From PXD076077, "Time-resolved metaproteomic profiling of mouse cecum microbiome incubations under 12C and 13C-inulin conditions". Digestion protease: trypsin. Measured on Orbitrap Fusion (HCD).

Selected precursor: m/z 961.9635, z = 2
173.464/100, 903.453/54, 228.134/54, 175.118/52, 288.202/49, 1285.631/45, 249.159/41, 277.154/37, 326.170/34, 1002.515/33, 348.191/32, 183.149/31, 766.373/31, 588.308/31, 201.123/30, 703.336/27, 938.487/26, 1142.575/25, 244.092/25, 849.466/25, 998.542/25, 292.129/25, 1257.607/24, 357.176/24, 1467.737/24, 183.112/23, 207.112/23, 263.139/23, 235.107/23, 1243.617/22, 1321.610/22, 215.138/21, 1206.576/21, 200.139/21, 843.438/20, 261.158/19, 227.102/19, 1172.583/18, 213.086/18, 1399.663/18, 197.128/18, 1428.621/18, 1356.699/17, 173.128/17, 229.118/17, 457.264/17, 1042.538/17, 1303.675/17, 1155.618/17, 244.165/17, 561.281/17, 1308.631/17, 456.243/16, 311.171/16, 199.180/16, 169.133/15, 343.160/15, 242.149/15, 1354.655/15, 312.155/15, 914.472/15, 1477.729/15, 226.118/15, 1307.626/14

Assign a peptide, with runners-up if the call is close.
* LYDPLDGM[+15.9949]VSIDGQDIR, probability 0.99

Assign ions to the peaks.
y8	903.453
y1	175.118
y2	288.202
a2	249.159
b2	277.154
internal-DPL	326.170
y9	1002.515
y14^2	766.373
y5	588.308
y6	703.336
y11-CH4SO	1142.575
y12-CH4SO	1257.607
internal-QDI	357.176
y14-CH4SO	1467.737
y12	1321.610
y11	1206.576